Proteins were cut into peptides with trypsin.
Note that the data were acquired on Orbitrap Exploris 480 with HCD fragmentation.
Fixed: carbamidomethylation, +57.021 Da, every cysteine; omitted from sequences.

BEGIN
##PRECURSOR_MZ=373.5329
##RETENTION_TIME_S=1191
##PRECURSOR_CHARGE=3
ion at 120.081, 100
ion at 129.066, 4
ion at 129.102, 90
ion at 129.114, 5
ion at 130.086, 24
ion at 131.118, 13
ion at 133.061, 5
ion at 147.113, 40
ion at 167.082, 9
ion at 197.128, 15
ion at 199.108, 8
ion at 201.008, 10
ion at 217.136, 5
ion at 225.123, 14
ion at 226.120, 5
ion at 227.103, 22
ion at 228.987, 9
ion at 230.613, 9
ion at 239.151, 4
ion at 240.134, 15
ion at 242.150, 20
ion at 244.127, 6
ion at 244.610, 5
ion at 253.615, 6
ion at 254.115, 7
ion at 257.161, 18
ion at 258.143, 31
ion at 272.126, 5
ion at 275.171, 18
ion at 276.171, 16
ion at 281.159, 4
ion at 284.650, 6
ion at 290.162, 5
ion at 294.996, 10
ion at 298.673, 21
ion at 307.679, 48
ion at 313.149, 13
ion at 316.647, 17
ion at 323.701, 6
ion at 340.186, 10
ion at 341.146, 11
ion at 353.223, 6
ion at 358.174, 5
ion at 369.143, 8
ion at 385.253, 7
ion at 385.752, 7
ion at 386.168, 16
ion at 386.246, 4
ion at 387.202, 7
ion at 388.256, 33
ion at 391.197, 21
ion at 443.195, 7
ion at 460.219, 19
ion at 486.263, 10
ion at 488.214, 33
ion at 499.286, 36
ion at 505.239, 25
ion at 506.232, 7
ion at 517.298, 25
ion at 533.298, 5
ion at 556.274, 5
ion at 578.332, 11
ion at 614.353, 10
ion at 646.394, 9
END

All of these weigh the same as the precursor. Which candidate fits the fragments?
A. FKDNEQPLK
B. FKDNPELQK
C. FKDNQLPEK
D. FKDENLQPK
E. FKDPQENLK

Which one? B, FKDNPELQK. Matched b and y ions by option: 7 for A, 10 for B, 7 for C, 4 for D and 4 for E.

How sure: 99%
Annotation: 120.081 imm(F), 129.102 y1-H2O, 130.086 y1-NH3, 147.113 y1, 199.108 internal PE-CO, 227.103 internal PE, 242.150 internal LQ, 244.127 internal KD, 244.610 b4-NH3²⁺, 257.161 y2-H2O, 258.143 y2-NH3, 275.171 y2, 276.171 b2, 298.673 y5-H2O²⁺, 307.679 y5²⁺, 340.186 internal PEL, 341.146 internal NPE, 358.174 internal KDN, 388.256 y3, 391.197 b3, 486.263 y8²⁺, 488.214 b4-NH3, 499.286 y4-H2O, 505.239 b4, 517.298 y4, 614.353 y5